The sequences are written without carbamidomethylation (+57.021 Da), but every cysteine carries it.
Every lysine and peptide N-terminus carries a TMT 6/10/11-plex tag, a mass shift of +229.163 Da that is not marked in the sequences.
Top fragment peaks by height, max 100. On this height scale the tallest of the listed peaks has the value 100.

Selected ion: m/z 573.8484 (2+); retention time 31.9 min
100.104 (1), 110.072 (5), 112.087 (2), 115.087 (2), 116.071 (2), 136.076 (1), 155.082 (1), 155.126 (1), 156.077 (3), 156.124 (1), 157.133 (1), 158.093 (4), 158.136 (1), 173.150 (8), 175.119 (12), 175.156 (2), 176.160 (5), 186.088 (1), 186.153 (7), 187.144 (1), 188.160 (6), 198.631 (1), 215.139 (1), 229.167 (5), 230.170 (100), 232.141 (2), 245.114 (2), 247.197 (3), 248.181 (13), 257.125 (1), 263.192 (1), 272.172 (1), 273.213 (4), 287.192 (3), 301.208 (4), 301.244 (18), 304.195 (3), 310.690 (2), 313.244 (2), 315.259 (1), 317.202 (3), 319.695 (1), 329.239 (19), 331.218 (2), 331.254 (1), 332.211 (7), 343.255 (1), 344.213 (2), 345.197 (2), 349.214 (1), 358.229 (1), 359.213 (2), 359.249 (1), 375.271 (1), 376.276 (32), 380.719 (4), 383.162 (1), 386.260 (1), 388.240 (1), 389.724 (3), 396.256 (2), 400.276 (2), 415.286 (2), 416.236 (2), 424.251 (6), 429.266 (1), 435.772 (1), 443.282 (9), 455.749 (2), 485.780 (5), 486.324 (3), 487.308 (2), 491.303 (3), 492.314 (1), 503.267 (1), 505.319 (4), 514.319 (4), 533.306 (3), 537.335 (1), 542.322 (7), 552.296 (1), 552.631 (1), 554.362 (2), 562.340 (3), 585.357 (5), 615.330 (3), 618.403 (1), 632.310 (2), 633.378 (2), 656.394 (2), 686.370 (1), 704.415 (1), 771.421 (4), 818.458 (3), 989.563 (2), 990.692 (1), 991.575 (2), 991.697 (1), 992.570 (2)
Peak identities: 376.276: y(1)+ +K, 491.303: y(2)+ +D, 562.340: y(3)+ +A, 633.378: y(4)+ +A, 704.415: y(5)+ +A, 818.458: y(6)+ +N, 329.239: b(1)+ +V, 443.282: b(2)+ +N, 514.319: b(3)+ +A, 585.357: b(4)+ +A, 656.394: b(5)+ +A, 771.421: b(6)+ +D, 359.249: y(1)-NH3+, 301.244: a(1)+, 415.286: a(2)+, 486.324: a(3)+, 257.125: int(NAA), 230.170: tag ion
Putative peptide: VNAAADK
Certainty: confident, 99%
Not ruled out: none close
PTMs: only the fixed ones
Molecular formula: C44[13C]8H89N11[15N]2O15
Theoretical neutral mass: 1145.6810 Da
Precursor error: +1.1 ppm
Intensity explained: 50%
Bond coverage: 6 of 6
Neutral mass: 1145.682 Da
Order not fixed by the main ion series: none

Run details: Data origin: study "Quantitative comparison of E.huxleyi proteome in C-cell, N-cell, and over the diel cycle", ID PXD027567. Species: Emiliania huxleyi. Digestion: trypsin. The mass spectrometer used was Q Exactive HF, with HCD as the fragmentation method.